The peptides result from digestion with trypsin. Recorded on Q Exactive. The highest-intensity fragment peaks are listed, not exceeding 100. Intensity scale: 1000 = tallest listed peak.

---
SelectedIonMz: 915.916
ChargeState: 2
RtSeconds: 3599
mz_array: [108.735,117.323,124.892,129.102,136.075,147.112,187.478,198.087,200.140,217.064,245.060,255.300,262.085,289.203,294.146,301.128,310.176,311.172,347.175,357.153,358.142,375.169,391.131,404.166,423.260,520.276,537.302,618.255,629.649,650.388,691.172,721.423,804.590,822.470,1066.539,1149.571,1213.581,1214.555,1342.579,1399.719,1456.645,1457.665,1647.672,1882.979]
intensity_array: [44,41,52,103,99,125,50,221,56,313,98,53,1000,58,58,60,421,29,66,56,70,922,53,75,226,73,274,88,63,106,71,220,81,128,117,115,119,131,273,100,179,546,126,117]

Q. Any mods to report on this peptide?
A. Yes, list oxidation on M1 and oxidation on M6.

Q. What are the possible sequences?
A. M[Oxidation]NINEM[Oxidation]EDTALNLYK
How sure: 0.99

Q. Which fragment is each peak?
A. {"y(1)": 147.112, "y(2)": 310.176, "y(3)": 423.260, "y(4)": 537.302, "y(5)": 650.388, "y(6)": 721.423, "y(7)": 822.470, "y(9)": 1066.539, "y(10)": 1213.581, "b(2)": 262.085, "b(3)": 375.169, "b(5)": 618.255, "y(1)-H2O": 129.102, "y(4)-NH3": 520.276, "y(10)-CH4SO": 1149.571, "b(2)-CH4SO": 198.087, "b(2)-NH3": 245.060, "b(3)-CH4SO": 311.172, "b(3)-NH3": 358.142, "b(13)-CH4SO": 1457.665, "a(3)": 347.175, "Imm-Y": 136.075}

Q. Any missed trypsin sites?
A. No.

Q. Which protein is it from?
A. Dynein axonemal heavy chain 2 (kl-2, Q5LJP0), residues 1273 to 1287; the same sequence is also encoded elsewhere (other genes: 1).